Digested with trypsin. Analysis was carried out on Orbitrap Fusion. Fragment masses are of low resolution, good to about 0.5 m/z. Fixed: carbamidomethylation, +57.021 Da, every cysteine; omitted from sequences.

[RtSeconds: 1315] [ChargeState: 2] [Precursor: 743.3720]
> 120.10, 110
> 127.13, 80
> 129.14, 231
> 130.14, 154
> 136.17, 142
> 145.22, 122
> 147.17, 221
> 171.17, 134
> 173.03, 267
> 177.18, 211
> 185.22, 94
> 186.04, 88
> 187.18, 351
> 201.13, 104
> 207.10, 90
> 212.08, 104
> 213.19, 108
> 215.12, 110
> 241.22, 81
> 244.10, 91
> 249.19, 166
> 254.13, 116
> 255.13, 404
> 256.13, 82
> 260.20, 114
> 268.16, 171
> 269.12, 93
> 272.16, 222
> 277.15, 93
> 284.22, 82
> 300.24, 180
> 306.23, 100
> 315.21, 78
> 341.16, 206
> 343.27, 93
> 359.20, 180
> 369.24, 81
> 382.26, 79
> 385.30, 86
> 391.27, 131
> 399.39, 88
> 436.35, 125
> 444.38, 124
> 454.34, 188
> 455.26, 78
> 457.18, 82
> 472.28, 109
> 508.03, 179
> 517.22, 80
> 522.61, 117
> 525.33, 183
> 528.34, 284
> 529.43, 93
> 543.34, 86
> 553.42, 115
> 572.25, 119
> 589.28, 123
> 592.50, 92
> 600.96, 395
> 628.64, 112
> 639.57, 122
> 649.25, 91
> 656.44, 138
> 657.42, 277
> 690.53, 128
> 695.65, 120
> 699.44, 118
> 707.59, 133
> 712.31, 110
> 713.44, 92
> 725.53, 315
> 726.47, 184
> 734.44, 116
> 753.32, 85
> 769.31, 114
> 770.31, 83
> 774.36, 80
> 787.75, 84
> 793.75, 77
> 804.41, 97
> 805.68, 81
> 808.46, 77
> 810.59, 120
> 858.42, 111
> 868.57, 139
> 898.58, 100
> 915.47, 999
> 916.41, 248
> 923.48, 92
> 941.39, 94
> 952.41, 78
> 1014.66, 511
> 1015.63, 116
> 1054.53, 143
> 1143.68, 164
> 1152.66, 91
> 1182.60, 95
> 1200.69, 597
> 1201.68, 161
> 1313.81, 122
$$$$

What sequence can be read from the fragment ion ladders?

Converting the precursor at m/z 743.3720 (2+) to neutral mass gives 1484.729 Da.

y ladder, starting at 19.018 for water plus a proton, read from the C-terminus:
y1 147.17: +128.15 = K/Q
y2 260.20: +113.03 = L/I
y3 391.27: +131.07 = M
y4 528.34: +137.07 = H
y5 657.42: +129.08 = E
y7 858.42: +201.00 = a gap consistent with N + S
y8 915.47: +57.05 = G
y9 1014.66: +99.19 = V
y10 1143.68: +129.02 = E
y11 1200.69: +57.01 = G
y12 1313.81: +113.12 = L/I
Between the last y ion and the whole peptide (MH+): 171.93 = a gap consistent with A + T, or D + G

b ions in order from the N-terminus, measured from a proton (1.007):
b2 173.03: +172.02 = a gap consistent with A + T, or D + G
b4 343.27: +170.24 = a gap consistent with A + V, or G + L/I
b5 472.28: +129.01 = E

Partial sequence: [172.02 Da]LGEVG[201.00 Da]EHML(K/Q). I and L are not distinguished.

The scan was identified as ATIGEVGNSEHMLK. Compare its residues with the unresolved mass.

The gap of 172.02 is AT, calculated 172.085.
The gap of 201.00 is NS, calculated 201.075.
The peptide's calculated mass is 1484.729 Da.

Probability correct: 0.99
Peak identities:
- 147.17: y1
- 260.20: y2
- 391.27: y3
- 528.34: y4
- 657.42: y5
- 858.42: y7
- 915.47: y8
- 1014.66: y9
- 508.03: y9++
- 1143.68: y10
- 1200.69: y11
- 600.96: y11++
- 1313.81: y12
- 173.03: b2
- 343.27: b4
- 472.28: b5
- 129.14: y1-H2O
- 1182.60: y11-H2O
- 268.16: b3-H2O
- 454.34: b5-H2O
- 553.42: b6-H2O
- 145.22: a2
- 315.21: a4
- 444.38: a5
- 543.34: a6
- 734.44: precursor-H2O++
- 529.43: y4 iso1
- 916.41: y8 iso1
- 1015.63: y9 iso1
- 1201.68: y11 iso1